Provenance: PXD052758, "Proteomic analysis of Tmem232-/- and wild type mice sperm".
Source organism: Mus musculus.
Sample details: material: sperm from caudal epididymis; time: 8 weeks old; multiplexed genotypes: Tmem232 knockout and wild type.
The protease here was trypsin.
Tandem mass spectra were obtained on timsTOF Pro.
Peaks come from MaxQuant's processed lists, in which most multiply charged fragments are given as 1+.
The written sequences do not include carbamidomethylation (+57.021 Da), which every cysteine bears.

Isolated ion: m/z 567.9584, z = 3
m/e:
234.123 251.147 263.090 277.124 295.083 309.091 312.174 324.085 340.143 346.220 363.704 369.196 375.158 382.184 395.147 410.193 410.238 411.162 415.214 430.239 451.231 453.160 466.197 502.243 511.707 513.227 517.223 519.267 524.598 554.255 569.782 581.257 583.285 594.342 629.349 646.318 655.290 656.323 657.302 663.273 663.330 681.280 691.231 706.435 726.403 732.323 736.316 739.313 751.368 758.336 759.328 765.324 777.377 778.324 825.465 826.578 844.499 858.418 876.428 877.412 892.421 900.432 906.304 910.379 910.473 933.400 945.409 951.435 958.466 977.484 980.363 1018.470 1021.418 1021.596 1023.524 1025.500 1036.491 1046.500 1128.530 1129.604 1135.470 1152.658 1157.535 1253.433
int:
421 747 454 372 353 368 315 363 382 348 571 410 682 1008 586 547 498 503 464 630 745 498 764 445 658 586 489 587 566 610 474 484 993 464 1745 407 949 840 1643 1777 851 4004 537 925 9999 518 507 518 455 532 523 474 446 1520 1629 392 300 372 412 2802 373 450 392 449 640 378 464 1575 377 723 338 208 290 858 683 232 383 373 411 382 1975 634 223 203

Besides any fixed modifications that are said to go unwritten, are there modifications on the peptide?
None to report.

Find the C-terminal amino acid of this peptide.
Arginine, R.

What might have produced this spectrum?
LHAEDDPVVPFHLGR
Conf.: 0.99

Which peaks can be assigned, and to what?
251.147 (b2); 363.704 (y6++); 382.184 (int(PFH)); 451.231 (b4); 629.349 (y5); 663.273 (b6-H2O); 681.280 (b6); 726.403 (y6); 778.324 (b7); 825.465 (y7); 877.412 (b8); 958.466 (b9-H2O); 1021.596 (y9)